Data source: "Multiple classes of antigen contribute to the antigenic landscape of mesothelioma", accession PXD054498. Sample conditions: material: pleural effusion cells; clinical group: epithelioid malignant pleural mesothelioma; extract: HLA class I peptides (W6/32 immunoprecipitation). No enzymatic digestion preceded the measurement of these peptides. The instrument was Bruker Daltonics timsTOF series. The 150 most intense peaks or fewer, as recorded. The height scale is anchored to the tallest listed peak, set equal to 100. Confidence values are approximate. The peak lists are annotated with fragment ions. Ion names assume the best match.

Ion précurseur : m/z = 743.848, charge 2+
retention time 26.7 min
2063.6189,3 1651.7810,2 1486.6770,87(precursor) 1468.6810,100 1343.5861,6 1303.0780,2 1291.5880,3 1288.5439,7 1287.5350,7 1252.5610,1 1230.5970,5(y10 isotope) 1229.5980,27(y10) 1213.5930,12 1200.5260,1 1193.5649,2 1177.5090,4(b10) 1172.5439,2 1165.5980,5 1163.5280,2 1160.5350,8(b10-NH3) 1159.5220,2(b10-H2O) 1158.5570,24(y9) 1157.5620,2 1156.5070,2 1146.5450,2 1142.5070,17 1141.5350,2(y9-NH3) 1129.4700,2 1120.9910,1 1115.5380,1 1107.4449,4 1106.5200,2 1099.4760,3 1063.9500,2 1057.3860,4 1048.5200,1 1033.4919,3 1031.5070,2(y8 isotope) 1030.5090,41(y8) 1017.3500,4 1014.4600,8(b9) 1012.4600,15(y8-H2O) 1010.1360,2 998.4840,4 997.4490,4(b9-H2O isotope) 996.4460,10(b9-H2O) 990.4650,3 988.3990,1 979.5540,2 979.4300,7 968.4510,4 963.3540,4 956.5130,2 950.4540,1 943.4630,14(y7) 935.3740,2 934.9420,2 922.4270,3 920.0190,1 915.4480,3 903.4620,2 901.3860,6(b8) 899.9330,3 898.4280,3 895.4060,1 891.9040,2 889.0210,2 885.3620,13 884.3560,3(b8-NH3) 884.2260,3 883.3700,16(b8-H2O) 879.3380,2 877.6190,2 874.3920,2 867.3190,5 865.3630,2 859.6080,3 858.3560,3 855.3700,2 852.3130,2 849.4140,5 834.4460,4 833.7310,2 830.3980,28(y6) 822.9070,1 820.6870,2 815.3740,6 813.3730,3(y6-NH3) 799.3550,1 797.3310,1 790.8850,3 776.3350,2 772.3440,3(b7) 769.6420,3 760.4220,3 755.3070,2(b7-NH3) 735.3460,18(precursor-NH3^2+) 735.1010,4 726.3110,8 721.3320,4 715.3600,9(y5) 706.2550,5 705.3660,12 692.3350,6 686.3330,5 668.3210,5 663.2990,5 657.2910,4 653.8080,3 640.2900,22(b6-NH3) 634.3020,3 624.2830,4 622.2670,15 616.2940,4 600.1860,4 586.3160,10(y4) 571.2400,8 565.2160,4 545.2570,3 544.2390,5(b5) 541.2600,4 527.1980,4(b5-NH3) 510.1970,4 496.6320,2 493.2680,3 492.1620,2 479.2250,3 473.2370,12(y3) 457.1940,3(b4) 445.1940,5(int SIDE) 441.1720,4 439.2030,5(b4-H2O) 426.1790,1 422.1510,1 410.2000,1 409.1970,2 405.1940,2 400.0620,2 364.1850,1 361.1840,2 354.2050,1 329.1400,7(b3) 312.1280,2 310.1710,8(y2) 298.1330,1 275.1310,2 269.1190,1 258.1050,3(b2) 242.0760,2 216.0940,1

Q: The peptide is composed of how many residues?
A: The peptide has 12 residues.

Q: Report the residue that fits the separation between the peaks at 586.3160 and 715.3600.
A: The step is 129.0440; glutamate (E) has residue mass 129.0426 and matches it.

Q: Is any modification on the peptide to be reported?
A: No, none.

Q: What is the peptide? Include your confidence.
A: QEAQSIDEIYKY
Confidence: almost certain